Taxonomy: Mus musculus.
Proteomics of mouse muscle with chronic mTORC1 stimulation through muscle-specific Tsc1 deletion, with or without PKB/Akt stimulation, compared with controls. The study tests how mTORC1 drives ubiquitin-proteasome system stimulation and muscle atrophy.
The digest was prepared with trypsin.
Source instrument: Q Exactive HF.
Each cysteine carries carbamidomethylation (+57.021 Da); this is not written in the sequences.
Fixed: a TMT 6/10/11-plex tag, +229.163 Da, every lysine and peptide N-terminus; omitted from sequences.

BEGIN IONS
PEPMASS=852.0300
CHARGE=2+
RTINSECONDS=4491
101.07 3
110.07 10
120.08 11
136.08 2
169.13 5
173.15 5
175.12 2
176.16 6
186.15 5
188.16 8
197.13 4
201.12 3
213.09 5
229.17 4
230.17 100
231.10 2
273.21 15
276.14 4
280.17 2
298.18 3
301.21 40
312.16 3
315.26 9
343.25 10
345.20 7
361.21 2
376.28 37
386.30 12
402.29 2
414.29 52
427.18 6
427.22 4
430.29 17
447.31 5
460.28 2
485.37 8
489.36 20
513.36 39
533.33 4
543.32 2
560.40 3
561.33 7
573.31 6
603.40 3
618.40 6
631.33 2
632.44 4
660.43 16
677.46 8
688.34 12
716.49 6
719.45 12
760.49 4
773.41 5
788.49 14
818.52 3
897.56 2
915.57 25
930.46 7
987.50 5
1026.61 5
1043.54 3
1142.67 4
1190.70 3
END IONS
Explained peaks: [(376.28, "y1 +K"), (489.36, "y2 +L"), (618.40, "y3 +E"), (719.45, "y4 +T"), (818.52, "y5 +V"), (915.57, "y6 +P"), (1190.70, "y8 +FQ"), (301.21, "b1 +A"), (414.29, "b2 +L"), (513.36, "b3 +V"), (660.43, "b4 +F"), (788.49, "b5 +Q"), (897.56, "y6-H2O"), (1026.61, "y7-NH3"), (273.21, "a1"), (386.30, "a2"), (485.37, "a3"), (632.44, "a4"), (760.49, "a5"), (169.13, "int PV-CO"), (197.13, "int PV"), (201.12, "int VT"), (213.09, "int TE-H2O"), (231.10, "int TE"), (276.14, "int FQ"), (280.17, "int PVT-H2O"), (298.18, "int PVT"), (427.22, "int PVTE"), (101.07, "Imm-Q"), (120.08, "Imm-F"), (230.17, "tag ion")]
What it could be:
1. ALVFQPVTELK: almost certain, 99%
Modifications: only the fixed ones
Molecular formula: C75[13C]8H137N15[15N]2O20
Mass error: +1.1 ppm
Explained intensity: 72%
Cleavages seen: 10 of 10
Taxon: Mus musculus
Residues the ladder does not order: none
Looks chimeric with: DIDDLELTLAK (2+), giving y2 447.31, y3 560.40, b3 573.31, b4 688.34, b6 930.46, b7 1043.54